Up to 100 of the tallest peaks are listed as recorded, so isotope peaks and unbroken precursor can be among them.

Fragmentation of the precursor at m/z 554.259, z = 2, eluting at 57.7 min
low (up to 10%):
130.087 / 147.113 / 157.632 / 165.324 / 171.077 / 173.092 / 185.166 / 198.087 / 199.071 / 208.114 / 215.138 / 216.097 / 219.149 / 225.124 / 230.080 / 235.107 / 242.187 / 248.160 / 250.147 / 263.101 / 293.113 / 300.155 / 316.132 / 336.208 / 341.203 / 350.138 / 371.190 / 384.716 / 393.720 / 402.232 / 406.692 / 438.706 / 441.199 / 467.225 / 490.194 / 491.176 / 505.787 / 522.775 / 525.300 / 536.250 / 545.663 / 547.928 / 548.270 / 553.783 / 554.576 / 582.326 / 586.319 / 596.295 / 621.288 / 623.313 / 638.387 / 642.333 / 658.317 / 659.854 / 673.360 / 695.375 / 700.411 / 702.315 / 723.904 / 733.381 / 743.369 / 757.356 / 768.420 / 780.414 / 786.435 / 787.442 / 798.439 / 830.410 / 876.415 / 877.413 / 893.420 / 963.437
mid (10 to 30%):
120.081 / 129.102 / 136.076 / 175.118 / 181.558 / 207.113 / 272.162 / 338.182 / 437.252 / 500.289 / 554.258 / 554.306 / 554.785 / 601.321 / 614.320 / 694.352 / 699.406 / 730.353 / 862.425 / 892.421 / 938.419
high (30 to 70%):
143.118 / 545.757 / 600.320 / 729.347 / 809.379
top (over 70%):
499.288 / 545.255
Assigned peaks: 136.076: imm(Y) | 175.118: y1 | 198.087: b2-H2O | 199.071: b2-NH3 | 216.097: b2 | 338.182: y2 | 437.252: y3 | 490.194: b4-H2O | 491.176: b4-NH3 | 545.255: p-H2O^2 | 545.757: p-H2O^2 iso1 | 554.258: p^2 | 600.320: y4 | 601.321: y4 iso1 | 729.347: y5 | 730.353: y5 iso1 | 892.421: y6 | 893.420: y6 iso1
Suggested sequence: QSYEYVYR 0.99
Mods: none; Theoretical neutral mass: 1106.5033 Da; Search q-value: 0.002; Protein: Acetoacetyl-CoA synthetase (Aacs, Q9D2R0); Position in protein: 417-424; Species: Mus musculus; Observed mass: 1106.503 Da; Specificity: one end was not made by the enzyme

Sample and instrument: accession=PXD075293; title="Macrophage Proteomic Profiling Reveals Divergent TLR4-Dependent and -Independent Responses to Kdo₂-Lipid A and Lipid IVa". Sample: Mus musculus. For digestion, trypsin was used. Fragmentation was carried out by HCD, with LTQ Orbitrap Elite as the instrument.